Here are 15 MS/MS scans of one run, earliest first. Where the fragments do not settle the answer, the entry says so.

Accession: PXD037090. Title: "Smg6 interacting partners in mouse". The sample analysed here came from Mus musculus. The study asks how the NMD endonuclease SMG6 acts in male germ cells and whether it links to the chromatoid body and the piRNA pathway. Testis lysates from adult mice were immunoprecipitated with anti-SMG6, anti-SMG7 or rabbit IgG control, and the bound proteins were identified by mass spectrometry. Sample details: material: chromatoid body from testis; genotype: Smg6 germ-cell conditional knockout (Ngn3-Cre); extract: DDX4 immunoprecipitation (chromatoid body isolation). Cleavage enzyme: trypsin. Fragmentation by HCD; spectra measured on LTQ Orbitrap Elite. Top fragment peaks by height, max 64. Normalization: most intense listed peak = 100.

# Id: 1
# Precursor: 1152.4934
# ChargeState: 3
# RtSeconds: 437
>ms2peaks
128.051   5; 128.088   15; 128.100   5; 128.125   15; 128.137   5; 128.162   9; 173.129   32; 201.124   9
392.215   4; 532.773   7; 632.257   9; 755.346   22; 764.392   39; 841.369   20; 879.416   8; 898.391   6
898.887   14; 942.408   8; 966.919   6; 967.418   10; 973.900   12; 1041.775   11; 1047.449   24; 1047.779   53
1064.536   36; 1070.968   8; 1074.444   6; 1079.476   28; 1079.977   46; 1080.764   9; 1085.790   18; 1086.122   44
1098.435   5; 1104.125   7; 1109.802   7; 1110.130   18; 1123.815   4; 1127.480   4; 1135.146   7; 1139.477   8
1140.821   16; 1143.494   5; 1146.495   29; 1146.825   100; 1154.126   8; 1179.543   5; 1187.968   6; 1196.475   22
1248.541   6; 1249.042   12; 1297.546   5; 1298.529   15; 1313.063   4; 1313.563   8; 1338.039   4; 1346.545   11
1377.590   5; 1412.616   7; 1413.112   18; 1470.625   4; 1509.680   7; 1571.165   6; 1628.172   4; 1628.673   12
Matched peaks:
  392.215 y4
  764.392 y7
  879.416 y8
  1064.536 y10
  532.773 y10^2
  1509.680 y14
  755.346 y14^2
  841.369 y16^2
  898.887 y17^2
  967.418 y18^2
  1079.977 y20^2
  1249.042 y23^2
  1313.563 y24^2
  1377.590 y25^2
  1413.112 y26^2
  1470.625 y27^2
  1571.165 y30^2
  1047.779 y30^3
  1628.172 y31^2
  1085.790 y31^3
  201.124 b2
  1297.546 b13
  973.900 b19^2
  1074.444 b21^2
  1196.475 b23^2
  1346.545 b26^2
  1070.968 y20-18^2
  1139.477 y21-18^2
  1187.968 b23-17^2
  1338.039 b26-17^2
  173.129 a2
  1146.495 p-18^3
  1146.825 p-17^3
  1086.122 y31^3 isotope
  1628.673 y31^2 isotope
Sequence: SLNGGSDAQESNHPQHN(deam)GDSNEDGKDSREASSK
Confidence: 0.40
Next best: SLNGGSDAQESN(deam)HPQHNGDSNEDGKDSREASSK 0.20; SLNGGSDAQ(deam)ESNHPQHNGDSNEDGKDSREASSK 0.15; SLNGGSDAQESNHPQ(deam)HNGDSNEDGKDSREASSK 0.05
Neutral mass: 3454.458 Da

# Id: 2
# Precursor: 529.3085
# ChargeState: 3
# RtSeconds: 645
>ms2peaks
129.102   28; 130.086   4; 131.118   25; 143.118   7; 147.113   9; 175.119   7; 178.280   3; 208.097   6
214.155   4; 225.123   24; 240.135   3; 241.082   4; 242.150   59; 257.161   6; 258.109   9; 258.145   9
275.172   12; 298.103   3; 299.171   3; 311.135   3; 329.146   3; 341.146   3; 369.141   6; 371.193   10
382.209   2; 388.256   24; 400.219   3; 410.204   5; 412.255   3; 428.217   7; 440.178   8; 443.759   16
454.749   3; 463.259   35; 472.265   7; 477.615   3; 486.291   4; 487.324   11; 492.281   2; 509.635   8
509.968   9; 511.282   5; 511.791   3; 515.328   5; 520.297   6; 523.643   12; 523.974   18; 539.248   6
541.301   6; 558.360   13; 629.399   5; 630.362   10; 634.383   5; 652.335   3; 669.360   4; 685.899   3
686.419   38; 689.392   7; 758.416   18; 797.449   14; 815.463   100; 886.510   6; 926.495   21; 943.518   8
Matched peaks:
  175.119 y1
  515.328 y4
  630.362 y5
  758.416 y6
  886.510 y7
  443.759 y7^2
  509.968 y13^3
  520.297 y9-17^2
  634.383 y11-18^2
  143.118 a2
Sequence: GLETKGIKQDLINR with an M+1 precursor
Confidence: 0.70
Next best: KQLAELETWVLQK 0.05
Neutral mass: 1584.904 Da (M+1 peak)

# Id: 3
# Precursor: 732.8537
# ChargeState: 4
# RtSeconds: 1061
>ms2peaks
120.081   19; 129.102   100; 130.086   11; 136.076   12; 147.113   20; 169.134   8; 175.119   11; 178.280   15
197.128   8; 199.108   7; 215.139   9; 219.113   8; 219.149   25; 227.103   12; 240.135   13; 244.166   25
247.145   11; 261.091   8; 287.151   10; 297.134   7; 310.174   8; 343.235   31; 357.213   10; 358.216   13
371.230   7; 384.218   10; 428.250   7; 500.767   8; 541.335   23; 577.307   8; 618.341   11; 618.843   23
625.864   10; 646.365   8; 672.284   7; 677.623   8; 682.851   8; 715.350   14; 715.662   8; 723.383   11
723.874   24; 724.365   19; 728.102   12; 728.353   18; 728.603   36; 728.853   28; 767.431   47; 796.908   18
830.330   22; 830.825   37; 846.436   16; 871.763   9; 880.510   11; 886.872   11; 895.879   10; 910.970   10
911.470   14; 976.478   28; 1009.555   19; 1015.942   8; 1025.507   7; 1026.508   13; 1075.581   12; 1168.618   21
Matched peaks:
  147.113 y1
  343.235 y3
  541.335 y5
  767.431 y7
  384.218 y7^2
  880.510 y8
  1009.555 y9
  625.864 y11^2
  715.662 y18^3
  871.763 y22^3
  895.879 b14^2
  129.102 y1-18
  130.086 y1-17
  297.134 b2-18
  830.330 b13-18^2
  830.825 b13-17^2
  886.872 b14-18^2
  1015.942 b16-17^2
  287.151 a2
  728.102 p-18^4
  728.353 p-17^4
  357.213 int(DLK)
  371.230 int(LKE)
  728.603 p-17^4 isotope
  728.853 p-17^4 2nd isotope
Sequence: QWSKPREDMEC(cam)DDLKELPEPTPVK with an M+1 precursor
Confidence: 0.90
Next best: none
Bond coverage: 10 of 23
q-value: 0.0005
From protein: Bromodomain adjacent to zinc finger domain protein 1A (Baz1a, O88379)
Neutral mass: 2927.386 Da (M+1 peak)

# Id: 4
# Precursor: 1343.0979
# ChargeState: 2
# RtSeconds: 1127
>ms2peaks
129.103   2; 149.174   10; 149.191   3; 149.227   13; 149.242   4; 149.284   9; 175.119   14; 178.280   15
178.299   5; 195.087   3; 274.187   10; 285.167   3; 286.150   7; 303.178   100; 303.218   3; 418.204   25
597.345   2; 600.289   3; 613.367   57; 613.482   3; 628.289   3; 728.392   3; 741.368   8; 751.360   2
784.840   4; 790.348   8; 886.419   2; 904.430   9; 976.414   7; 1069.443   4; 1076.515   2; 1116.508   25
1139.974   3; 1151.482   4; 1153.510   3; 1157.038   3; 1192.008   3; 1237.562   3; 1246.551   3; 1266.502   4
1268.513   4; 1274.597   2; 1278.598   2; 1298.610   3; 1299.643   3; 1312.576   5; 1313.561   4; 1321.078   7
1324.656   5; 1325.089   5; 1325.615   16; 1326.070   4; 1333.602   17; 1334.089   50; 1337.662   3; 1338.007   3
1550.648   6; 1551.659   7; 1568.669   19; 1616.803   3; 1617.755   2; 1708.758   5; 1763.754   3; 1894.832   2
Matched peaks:
  175.119 y1
  303.178 y2
  418.204 y3
  790.348 y6
  976.414 y8
  1268.513 y10
  1568.669 y13
  784.840 y13^2
  195.087 b2
  628.289 b6
  741.368 b7
  904.430 b8
  1116.508 b10
  1708.758 b15
  1894.832 b17
  285.167 y2-18
  286.150 y2-17
  1550.648 y13-18
  886.419 b8-18
  600.289 a6
  1551.659 y13-18 isotope
Sequence: HGQGTFIYPDGSRYEGEWADDQR with an M+1 precursor
Confidence: 0.99
Next best: none
Bond coverage: 11 of 22
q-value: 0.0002
From protein: Radial spoke head 1 homolog (Rsph1, Q8VIG3)
Neutral mass: 2684.181 Da (M+1 peak)

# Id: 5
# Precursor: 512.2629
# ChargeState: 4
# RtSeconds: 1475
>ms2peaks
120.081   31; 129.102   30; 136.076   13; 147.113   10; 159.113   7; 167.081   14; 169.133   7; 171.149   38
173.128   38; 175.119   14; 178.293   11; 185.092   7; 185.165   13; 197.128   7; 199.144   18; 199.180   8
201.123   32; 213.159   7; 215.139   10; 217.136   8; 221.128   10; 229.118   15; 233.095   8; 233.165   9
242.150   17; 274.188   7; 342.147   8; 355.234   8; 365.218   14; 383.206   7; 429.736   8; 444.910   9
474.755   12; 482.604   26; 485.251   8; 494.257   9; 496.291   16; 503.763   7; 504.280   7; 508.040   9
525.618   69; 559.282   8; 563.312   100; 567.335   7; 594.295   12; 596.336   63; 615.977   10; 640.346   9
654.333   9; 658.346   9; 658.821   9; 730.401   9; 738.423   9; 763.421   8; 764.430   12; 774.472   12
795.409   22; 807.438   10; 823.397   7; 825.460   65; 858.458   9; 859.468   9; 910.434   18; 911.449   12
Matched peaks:
  175.119 y1
  496.291 y4
  567.335 y5
  730.401 y6
  494.257 y8^2
  658.821 y11^2
  823.397 y14^2
  201.123 b2
  365.218 b7^2
  858.458 b8
  429.736 b8^2
  594.295 b11^2
  485.251 y8-18^2
  173.128 a2
  136.076 immonium Y
  859.468 b8 isotope
Sequence: SLAKDLTEAEEQYAHALR with an M+1 precursor
Confidence: 0.99
Next best: none
Bond coverage: 10 of 17
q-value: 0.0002
From protein: Dynein regulatory complex subunit 2 (Ccdc65, Q8VHI7)
Neutral mass: 2045.022 Da (M+1 peak)

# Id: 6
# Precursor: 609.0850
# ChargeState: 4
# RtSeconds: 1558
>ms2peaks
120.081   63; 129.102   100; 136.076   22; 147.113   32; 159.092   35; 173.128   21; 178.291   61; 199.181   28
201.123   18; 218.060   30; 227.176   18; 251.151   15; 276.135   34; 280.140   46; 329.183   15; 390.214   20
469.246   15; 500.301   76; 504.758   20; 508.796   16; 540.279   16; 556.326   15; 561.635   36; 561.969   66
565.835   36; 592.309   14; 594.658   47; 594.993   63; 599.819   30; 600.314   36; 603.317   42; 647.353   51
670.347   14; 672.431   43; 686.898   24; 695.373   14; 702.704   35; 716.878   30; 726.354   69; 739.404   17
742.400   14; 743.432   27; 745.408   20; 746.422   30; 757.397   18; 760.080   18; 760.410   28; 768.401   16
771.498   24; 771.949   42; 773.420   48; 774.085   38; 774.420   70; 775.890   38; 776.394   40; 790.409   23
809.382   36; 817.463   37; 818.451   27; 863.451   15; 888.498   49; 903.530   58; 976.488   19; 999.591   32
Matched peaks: -
Sequence: no reliable match
Neutral mass: 2432.311 Da

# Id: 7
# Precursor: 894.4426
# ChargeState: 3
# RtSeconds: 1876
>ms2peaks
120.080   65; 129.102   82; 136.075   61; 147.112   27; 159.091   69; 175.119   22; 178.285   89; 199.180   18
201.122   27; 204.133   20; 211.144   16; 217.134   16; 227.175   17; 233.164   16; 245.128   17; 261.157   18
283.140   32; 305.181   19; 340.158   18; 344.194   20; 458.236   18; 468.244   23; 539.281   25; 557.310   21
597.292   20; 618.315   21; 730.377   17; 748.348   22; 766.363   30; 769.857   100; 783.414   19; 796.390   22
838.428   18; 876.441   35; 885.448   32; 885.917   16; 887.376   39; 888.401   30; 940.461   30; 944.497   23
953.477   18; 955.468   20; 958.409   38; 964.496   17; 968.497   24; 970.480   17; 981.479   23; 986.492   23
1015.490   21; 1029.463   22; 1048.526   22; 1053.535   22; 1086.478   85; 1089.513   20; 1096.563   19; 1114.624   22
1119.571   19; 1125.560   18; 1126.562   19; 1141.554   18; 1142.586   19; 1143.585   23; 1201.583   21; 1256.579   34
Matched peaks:
  147.112 y1
  204.133 y2
  305.181 y3
  468.244 y4
  539.281 y5
  887.376 y8
  958.409 y9
  1086.478 y11
  1256.579 y13
  769.857 y16^2
  1142.586 b11
  129.102 y1-18
  1125.560 b11-17
  283.140 int(PGQ)
  344.194 int(PFV)
  458.236 int(PFVN)
  557.310 int(PFVNV)
  120.080 immonium F
  136.075 immonium Y
  159.091 immonium W
  1126.562 b11-17 isotope
  1143.585 b11 isotope
Sequence: GLPFVNVATGWPGQGLGAAC(cam)GMAYTGK with an M+1 precursor
Confidence: 0.85
Next best: none
Bond coverage: 10 of 26
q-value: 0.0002
From protein: Transketolase-like protein 1 (Tktl1, Q99MX0)
Neutral mass: 2680.306 Da (M+1 peak)

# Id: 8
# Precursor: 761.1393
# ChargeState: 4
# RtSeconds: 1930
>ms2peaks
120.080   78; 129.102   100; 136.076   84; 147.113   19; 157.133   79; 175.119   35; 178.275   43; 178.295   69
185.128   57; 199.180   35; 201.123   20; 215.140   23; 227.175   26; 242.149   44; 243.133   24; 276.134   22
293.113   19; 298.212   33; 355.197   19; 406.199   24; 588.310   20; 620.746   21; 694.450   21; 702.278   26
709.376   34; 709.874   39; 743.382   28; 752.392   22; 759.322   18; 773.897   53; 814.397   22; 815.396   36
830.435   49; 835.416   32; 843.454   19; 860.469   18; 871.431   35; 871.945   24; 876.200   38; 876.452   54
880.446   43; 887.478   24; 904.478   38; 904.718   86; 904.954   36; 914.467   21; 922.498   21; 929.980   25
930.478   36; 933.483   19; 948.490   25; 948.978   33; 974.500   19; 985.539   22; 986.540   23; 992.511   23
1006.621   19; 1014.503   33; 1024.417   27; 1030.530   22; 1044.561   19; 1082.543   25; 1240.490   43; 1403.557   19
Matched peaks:
  175.119 y1
  1024.417 y8
  1240.490 y10
  620.746 y10^2
  1403.557 y11
  702.278 y11^2
  185.128 b2
  298.212 b3
  1006.621 b9
  157.133 a2
  355.197 int(PEK)
  406.199 int(IYE)
  694.450 int(PEKILI)
  136.076 immonium Y
Sequence: LAIQLPEKILIYELYSEDSTDMHYR with an M+1 precursor
Confidence: 0.90
Next best: none
Bond coverage: 7 of 24
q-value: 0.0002
From protein: Intraflagellar transport protein 122 homolog (Ift122, Q6NWV3)
Neutral mass: 3040.528 Da (M+1 peak)

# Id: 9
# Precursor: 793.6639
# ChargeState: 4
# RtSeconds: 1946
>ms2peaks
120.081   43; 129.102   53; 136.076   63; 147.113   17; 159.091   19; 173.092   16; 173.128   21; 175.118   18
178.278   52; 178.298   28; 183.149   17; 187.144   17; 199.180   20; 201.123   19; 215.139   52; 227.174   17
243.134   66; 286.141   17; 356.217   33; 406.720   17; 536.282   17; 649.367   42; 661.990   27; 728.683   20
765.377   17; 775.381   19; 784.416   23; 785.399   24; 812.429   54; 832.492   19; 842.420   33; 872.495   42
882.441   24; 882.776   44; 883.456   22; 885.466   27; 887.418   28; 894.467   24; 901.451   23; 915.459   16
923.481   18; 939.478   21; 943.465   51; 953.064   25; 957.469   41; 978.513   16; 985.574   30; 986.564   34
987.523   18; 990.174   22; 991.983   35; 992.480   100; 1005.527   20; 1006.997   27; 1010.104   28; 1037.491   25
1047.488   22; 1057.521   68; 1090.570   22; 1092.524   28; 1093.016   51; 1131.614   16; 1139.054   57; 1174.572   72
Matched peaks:
  175.118 y1
  842.420 y14^2
  957.469 y16^2
  1006.997 y17^2
  1057.521 y18^2
  1139.054 y19^2
  1174.572 y20^2
  882.441 y23^3
  901.451 y24^3
  243.134 b2
  356.217 b3
  215.139 a2
  136.076 immonium Y
  882.776 y23^3 isotope
Sequence: ELLLGPSIAYTVTELTSQNNRDHC(cam)ALVR with an M+1 precursor
Confidence: 0.90
Next best: none
Bond coverage: 11 of 27
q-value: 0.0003
From protein: Conserved oligomeric Golgi complex subunit 3 (Cog3, Q8CI04)
Neutral mass: 3170.626 Da (M+1 peak)

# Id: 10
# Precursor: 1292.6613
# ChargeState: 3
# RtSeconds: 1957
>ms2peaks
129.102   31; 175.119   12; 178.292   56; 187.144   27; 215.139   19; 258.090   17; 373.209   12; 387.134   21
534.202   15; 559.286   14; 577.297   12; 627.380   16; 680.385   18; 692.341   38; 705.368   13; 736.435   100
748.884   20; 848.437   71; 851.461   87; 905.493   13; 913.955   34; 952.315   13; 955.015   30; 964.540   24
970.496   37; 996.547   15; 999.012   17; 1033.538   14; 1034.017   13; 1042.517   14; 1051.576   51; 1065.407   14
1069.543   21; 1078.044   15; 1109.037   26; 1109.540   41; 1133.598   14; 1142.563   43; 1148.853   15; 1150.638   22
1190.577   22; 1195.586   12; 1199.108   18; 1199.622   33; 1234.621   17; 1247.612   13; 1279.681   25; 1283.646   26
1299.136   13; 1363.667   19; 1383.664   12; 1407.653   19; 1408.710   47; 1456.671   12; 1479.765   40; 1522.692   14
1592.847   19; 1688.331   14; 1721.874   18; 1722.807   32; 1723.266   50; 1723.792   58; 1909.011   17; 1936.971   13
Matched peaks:
  736.435 y7
  851.461 y8
  964.540 y9
  1051.576 y10
  1150.638 y11
  1279.681 y12
  1408.710 y13
  1479.765 y14
  1592.847 y15
  1721.874 y16
  1936.971 y19
  1688.331 y32^2
  215.139 b2
  373.209 b4
  848.437 b16^2
  913.955 b17^2
  970.496 b18^2
  999.012 b19^2
  1042.517 b20^2
  1078.044 b21^2
  1142.563 b22^2
  1199.108 b23^2
  1234.621 b24^2
  1299.136 b25^2
  1363.667 b26^2
  129.102 y1-18
  1133.598 y11-17
  680.385 b7-17
  1034.017 b20-17^2
  1069.543 b21-17^2
  1190.577 b23-17^2
  187.144 a2
Sequence: TIGTKPVAHIDQFTADMLGSAELAEEVSLN(deam)GSGKLFK
Confidence: 0.45
Next best: none
Neutral mass: 3874.962 Da

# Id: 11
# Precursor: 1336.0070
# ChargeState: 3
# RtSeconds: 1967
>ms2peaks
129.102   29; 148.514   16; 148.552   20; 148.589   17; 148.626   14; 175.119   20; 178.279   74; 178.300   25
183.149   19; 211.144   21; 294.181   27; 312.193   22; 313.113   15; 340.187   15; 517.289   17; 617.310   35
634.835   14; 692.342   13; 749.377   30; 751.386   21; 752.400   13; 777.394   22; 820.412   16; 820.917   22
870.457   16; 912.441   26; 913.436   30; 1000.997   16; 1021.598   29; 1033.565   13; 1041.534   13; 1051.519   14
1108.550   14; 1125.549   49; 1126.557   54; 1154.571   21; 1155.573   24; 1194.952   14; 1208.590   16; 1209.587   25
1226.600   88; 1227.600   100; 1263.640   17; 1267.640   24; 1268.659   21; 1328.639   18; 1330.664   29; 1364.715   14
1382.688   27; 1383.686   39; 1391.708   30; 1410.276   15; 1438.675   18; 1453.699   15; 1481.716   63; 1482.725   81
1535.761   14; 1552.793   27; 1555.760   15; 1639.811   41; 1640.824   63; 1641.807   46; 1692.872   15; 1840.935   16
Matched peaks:
  175.119 y1
  1268.659 y10
  634.835 y10^2
  1840.935 y16
  692.342 b6
  749.377 b14^2
  1126.557 b22^2
  1364.715 y11-18
  912.441 y16-17^2
  1382.688 b13-18
  1383.686 b13-17
Sequence: TMTTRTVQPVPMGPDGLPVDASAVSNNYIQTLGRDFR with an M+1 precursor
Confidence: 0.40
Next best: AGAGMITQHSSTASPVNRIVQM(ox)SGNSLPRGSSSGFKPFK 0.15
Neutral mass: 4004.999 Da (M+1 peak)

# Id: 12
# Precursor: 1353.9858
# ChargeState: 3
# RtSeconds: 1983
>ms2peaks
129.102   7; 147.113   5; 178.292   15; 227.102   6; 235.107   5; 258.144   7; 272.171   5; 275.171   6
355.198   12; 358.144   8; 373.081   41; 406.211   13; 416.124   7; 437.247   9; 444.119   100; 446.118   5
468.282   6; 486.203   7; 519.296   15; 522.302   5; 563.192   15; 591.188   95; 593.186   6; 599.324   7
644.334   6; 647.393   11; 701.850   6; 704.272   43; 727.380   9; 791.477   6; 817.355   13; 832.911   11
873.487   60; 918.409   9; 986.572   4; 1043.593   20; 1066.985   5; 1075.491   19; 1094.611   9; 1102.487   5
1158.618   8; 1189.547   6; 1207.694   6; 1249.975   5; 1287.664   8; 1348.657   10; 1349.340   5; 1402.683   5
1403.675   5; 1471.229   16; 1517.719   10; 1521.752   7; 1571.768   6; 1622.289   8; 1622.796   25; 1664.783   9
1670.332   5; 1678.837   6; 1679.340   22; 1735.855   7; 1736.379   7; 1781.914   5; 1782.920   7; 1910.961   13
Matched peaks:
  147.113 y1
  275.171 y2
  406.211 y3
  519.296 y4
  647.393 y5
  873.487 y7
  437.247 y7^2
  986.572 y8
  1043.593 y9
  522.302 y9^2
  1158.618 y10
  1287.664 y11
  644.334 y11^2
  1402.683 y12
  701.850 y12^2
  1517.719 y13
  1664.783 y14
  1075.491 y18^2
  1189.547 y20^2
  1571.768 y27^2
  1622.289 y28^2
  1678.837 y29^2
  373.081 b4
  444.119 b5
  591.188 b6
  704.272 b7
  817.355 b8
  918.409 b9
  1781.914 b17
  1910.961 b18
  129.102 y1-18
  258.144 y2-17
  1066.985 y18-17^2
  1670.332 y29-17^2
  1102.487 b11-18
  416.124 a5
  563.192 a6
  227.102 int(EP)
  355.198 int(PEK)
  358.144 int(EPM)
  468.282 int(LPEK)
  486.203 int(PMEQ)
  599.324 int(PEKLM)
  727.380 int(PEKLMQ)
  1403.675 y12 isotope
  1622.796 y28^2 isotope
  1679.340 y29^2 isotope
  1782.920 b17 isotope
Sequence: C(pyrocam)GDGAFLLTTTPRPVIVEPMEQFDDEDGLPEKLMQK
Confidence: 0.70
Next best: none
Neutral mass: 4058.936 Da

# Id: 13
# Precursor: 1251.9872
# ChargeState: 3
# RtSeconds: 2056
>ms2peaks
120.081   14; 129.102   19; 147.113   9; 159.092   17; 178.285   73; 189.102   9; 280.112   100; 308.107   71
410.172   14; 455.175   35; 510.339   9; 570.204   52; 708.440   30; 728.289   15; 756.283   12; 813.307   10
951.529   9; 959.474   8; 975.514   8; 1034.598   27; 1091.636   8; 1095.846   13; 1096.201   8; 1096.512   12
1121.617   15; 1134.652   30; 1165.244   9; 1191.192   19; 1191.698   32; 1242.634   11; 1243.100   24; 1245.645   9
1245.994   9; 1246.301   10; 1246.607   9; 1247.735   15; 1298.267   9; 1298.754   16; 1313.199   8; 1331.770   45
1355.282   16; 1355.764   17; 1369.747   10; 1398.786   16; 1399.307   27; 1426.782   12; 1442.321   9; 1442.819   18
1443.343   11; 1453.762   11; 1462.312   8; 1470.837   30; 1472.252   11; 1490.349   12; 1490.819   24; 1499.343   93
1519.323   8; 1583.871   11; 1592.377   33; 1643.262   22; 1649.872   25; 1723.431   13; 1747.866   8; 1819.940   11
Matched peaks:
  147.113 y1
  510.339 y4
  708.440 y6
  951.529 y8
  1121.617 y10
  1331.770 y12
  1034.598 y18^2
  1134.652 y20^2
  1191.192 y21^2
  1247.735 y22^2
  1298.267 y23^2
  1355.282 y24^2
  1398.786 y25^2
  1442.321 y26^2
  1470.837 y27^2
  1499.343 y28^2
  1592.377 y29^2
  1649.872 y30^2
  1723.431 y31^2
  308.107 b2
  455.175 b3
  570.204 b4
  756.283 b5
  813.307 b6
  129.102 y1-18
  1442.819 y13-18
  1462.312 y27-17^2
  1490.349 y28-18^2
  1490.819 y28-17^2
  1583.871 y29-17^2
  280.112 a2
  728.289 a5
  1245.645 p-18^3
  1245.994 p-17^3
  410.172 int(FFD)
  120.081 immonium F
  159.092 immonium W
  1191.698 y21^2 isotope
Sequence: C(cam)FFDWGGSSNTILSIRPIQLEPLGINEPTHLLK with an M+1 precursor
Confidence: 0.99
Next best: none
Bond coverage: 19 of 32
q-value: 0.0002
From protein: Beta/gamma crystallin domain-containing protein 3 (Crybg3, Q80W49)
Neutral mass: 3752.940 Da (M+1 peak)

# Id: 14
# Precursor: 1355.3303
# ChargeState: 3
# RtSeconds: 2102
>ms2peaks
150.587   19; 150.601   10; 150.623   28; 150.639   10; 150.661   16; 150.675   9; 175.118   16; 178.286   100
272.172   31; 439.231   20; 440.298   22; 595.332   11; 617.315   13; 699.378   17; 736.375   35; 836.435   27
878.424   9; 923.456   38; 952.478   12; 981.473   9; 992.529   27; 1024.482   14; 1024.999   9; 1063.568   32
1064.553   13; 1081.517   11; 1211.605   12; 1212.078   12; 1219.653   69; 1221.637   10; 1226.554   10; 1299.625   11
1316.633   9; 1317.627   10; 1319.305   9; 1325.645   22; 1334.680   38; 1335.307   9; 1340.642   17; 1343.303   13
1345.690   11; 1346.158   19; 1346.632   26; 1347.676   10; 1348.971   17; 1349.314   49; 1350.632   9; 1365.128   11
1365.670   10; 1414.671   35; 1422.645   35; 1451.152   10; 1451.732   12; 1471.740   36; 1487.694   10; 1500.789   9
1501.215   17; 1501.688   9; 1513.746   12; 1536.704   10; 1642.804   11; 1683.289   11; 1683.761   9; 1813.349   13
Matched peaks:
  175.118 y1
  439.231 y3
  699.378 y5
  836.435 y6
  992.529 y8
  1063.568 y9
  1219.653 y11
  1334.680 y12
  1471.740 y13
  736.375 y13^2
  923.456 y16^2
  1024.482 y18^2
  440.298 b4
  1414.671 b12
  1513.746 b13
  878.424 b15^2
  1365.128 b23^2
  1422.645 b24^2
  1451.152 b25^2
  1316.633 y23-17^2
  952.478 b8-18
  1348.971 p-18^3
  1349.314 p-17^3
Sequence: LRGLPWSC(cam)SIEDVQNFLSDC(cam)TIHDGVAGVHFIYTR with an M+1 precursor
Confidence: 0.95
Next best: none
Bond coverage: 16 of 34
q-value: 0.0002
From protein: Heterogeneous nuclear ribonucleoprotein F (Hnrnpf, Q9Z2X1)
Neutral mass: 4062.969 Da (M+1 peak)

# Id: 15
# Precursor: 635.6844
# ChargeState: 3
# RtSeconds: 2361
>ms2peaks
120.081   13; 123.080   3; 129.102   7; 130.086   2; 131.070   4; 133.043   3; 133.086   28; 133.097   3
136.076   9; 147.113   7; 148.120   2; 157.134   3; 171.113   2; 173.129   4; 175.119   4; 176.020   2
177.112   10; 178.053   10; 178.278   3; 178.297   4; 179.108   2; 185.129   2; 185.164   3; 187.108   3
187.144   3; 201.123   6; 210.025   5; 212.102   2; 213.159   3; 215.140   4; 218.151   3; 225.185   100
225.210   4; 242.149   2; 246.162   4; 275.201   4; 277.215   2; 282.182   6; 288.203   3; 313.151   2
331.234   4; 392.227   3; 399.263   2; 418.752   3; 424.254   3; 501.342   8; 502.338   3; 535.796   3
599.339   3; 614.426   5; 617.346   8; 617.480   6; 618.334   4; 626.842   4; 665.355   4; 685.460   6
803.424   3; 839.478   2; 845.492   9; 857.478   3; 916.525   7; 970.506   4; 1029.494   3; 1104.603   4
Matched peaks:
  147.113 y1
  218.151 y2
  331.234 y3
  501.342 y5
  614.426 y6
  685.460 y7
  845.492 y8
  916.525 y9
  1104.603 y11
  187.108 b2
  399.263 b4
  857.478 b10
  129.102 y1-18
  130.086 y1-17
  201.123 y2-17
  665.355 y14-18^2
  282.182 b3-18
  839.478 b10-18
  970.506 b11-18
  242.149 int(AIG)
  133.043 immonium C(cam)
Sequence: VSIVGTGSVGMAC(cam)AIGIIAK with an M+1 precursor
Confidence: 0.99
Next best: none
Bond coverage: 12 of 19
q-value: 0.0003
From protein: L-lactate dehydrogenase (Ldhal6b, Q8BVP2)
Neutral mass: 1904.031 Da (M+1 peak)